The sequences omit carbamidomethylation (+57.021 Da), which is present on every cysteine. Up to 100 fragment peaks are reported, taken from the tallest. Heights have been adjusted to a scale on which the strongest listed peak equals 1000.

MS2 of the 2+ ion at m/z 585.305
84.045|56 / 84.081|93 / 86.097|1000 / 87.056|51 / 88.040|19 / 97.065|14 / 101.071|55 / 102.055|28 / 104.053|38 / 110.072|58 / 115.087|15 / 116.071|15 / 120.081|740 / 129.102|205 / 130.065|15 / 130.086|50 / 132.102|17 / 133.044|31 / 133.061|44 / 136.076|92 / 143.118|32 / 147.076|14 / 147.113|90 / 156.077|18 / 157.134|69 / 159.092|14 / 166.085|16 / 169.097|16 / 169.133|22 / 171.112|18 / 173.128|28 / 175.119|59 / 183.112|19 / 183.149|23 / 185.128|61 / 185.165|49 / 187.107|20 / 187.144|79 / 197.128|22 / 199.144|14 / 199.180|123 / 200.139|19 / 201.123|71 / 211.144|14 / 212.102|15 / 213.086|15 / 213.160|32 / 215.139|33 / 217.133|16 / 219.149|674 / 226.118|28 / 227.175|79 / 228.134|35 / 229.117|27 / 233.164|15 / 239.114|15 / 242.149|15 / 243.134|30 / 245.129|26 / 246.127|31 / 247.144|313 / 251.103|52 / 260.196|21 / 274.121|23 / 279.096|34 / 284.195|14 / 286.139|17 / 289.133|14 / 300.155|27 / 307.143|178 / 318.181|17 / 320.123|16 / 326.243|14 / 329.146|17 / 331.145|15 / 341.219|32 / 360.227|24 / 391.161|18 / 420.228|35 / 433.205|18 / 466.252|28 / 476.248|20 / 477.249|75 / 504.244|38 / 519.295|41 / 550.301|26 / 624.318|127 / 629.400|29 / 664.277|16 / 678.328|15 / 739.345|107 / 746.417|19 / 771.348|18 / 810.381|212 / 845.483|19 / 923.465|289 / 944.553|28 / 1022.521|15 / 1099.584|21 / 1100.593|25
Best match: FVIADFGLCK
Conf.: near certain
Modifications: only the fixed ones
Formula: C55H84N12O14S
Calculated mass: 1168.5951 Da
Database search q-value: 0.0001
Protein: Kinase, NEK (GL50803_00112518, A8B9W0)
Measured neutral mass: 1168.595 Da
Order not shown by the fragments: F1-V2
What each peak is:
m/z 84.081: immonium K-17
m/z 86.097: immonium L/I
m/z 88.040: immonium D
m/z 120.081: immonium F
m/z 129.102: y1-18
m/z 130.086: y1-17
m/z 133.044: immonium C(cam)
m/z 143.118: internal GL-28
m/z 147.113: y1
m/z 157.134: internal IA-28
m/z 171.112: internal GL
m/z 185.128: internal IA
m/z 185.165: internal VI-28
m/z 213.160: internal VI
m/z 219.149: a2
m/z 246.127: internal LC-28
m/z 247.144: b2
m/z 274.121: internal LC
m/z 284.195: internal VIA
m/z 289.133: y2-18
m/z 300.155: internal IAD
m/z 307.143: y2
m/z 318.181: internal FGL
m/z 320.123: internal DFG
m/z 331.145: internal GLC
m/z 360.227: b3
m/z 391.161: internal ADFG
m/z 420.228: y3
m/z 433.205: internal DFGL
m/z 477.249: y4
m/z 624.318: y5
m/z 739.345: y6
m/z 810.381: y7
m/z 923.465: y8

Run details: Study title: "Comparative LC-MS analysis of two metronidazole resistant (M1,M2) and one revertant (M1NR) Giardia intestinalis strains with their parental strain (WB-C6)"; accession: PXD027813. Sample organism: Giardia lamblia ATCC 50803. Sample details: material: trophozoite cells; medium: TYI-S-33; strain: WB-C6; genotype: parental, metronidazole sensitive. The protein sample was treated with trypsin for digestion. Run on Q Exactive Plus, fragmented with HCD.